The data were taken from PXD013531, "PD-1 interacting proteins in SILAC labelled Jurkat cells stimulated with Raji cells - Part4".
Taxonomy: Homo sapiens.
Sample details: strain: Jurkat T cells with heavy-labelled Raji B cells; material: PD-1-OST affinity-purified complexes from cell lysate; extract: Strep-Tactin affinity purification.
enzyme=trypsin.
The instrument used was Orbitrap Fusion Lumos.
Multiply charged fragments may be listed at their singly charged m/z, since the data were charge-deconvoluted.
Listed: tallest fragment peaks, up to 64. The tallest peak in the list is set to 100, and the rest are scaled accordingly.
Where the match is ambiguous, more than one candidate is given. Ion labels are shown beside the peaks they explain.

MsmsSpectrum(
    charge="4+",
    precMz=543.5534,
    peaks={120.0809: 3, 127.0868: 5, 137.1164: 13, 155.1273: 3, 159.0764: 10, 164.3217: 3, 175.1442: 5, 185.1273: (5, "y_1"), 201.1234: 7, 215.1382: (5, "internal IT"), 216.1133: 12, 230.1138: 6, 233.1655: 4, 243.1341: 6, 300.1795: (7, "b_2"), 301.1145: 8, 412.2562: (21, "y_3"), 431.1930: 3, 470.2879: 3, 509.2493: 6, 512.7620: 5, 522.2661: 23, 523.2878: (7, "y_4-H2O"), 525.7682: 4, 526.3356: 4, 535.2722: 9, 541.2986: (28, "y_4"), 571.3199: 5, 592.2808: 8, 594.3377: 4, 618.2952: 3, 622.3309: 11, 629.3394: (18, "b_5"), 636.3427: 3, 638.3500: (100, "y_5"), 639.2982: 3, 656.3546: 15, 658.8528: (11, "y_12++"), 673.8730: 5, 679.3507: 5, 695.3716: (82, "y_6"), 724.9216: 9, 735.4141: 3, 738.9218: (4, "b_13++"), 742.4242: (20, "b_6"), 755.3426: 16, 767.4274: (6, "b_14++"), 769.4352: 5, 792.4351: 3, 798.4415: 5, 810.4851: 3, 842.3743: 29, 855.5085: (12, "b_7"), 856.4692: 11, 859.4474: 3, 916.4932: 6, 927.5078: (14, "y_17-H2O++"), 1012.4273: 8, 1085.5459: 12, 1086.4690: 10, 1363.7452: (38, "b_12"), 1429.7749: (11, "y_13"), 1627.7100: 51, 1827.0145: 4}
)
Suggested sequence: YK(+8)ITDIIGK(+8)EEGIGPENLR(+10) - 0.99
Modified residues: a heavy SILAC label on K2, a heavy SILAC label on K9 and a heavy SILAC label on R19 | Calculated mass: 2170.1844 Da | Precursor mass error: +0.0 ppm | Explained intensity: 50% | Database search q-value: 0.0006 | Protein: Acetyl-CoA carboxylase 1 (ACACA, Q13085) | Position in protein: 1780-1798 | Neutral mass: 2170.184 Da | Order not fixed by the main ion series: Y1-K2, I3-D5, G8-G12, N17-L18